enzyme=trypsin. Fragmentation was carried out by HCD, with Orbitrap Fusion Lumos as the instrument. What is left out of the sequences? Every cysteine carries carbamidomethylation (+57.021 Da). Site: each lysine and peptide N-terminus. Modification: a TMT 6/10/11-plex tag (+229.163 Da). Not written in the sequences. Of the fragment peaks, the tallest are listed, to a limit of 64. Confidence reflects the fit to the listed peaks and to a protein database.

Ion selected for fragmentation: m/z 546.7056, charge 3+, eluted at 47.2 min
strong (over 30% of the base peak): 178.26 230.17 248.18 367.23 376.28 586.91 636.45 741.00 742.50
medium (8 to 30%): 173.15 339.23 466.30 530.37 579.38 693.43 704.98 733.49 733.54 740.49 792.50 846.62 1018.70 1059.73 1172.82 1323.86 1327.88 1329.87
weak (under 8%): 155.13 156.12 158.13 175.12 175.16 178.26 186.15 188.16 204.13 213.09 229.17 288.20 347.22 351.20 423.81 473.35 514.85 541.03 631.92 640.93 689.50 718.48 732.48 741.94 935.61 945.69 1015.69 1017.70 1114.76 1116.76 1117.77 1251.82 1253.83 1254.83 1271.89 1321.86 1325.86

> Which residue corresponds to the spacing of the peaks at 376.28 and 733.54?
Gap 357.26: lysine (K) with a TMT 6/10/11-plex tag, residue mass 357.26.

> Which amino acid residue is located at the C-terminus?
Lysine, written K.

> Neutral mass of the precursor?
1637.095 Da, the result of (m/z minus 1.00728) times 3.

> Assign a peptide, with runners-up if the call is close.
HVLNVLKK
Conf.: 0.99

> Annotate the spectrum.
{"cleaved tag": 230.17, "a1": 339.23, "b4++": 347.22, "b1": 367.23, "y1": 376.28, "y3++": 423.81, "b2": 466.30, "y4++": 473.35, "y5++": 530.37, "precursor-NH3+++": 541.03, "b3": 579.38, "y6++": 586.91, "b7++": 631.92, "y7++": 636.45, "b4": 693.43, "y2": 733.54, "b5": 792.50, "y3": 846.62, "y4": 945.69, "y5": 1059.73, "y6": 1172.82, "y7": 1271.89}